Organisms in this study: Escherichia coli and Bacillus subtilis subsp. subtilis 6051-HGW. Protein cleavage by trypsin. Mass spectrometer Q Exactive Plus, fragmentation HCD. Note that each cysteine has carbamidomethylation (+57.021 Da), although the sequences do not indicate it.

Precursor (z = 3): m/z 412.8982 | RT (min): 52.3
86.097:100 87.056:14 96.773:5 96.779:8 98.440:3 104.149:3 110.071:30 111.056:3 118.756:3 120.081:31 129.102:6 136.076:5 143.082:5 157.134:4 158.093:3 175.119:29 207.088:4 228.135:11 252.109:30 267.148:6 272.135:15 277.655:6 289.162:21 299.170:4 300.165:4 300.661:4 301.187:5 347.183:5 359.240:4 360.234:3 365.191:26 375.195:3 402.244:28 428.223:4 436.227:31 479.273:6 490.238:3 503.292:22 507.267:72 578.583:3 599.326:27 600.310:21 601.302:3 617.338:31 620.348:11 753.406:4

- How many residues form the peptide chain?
  It has 11 residues.

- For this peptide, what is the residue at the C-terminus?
  That is arginine (R).

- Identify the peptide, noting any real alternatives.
  - HNIAALNTLNR (near certain, 99%)

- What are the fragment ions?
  {"86.097": "imm(L/I)", "87.056": "imm(N)", "110.071": "imm(H)", "143.082": "AA internal", "158.093": "y1-17", "175.119": "y1", "228.135": "NI internal", "252.109": "b2", "272.135": "y2-17", "289.162": "y2", "299.170": "NIA internal", "300.165": "y5-18^2+", "300.661": "y5-17^2+", "347.183": "b3-18", "365.191": "b3", "402.244": "y3", "436.227": "b4", "479.273": "a5", "490.238": "b5-17", "503.292": "y4", "507.267": "b5", "599.326": "y5-18", "600.310": "y5-17", "617.338": "y5", "620.348": "b6"}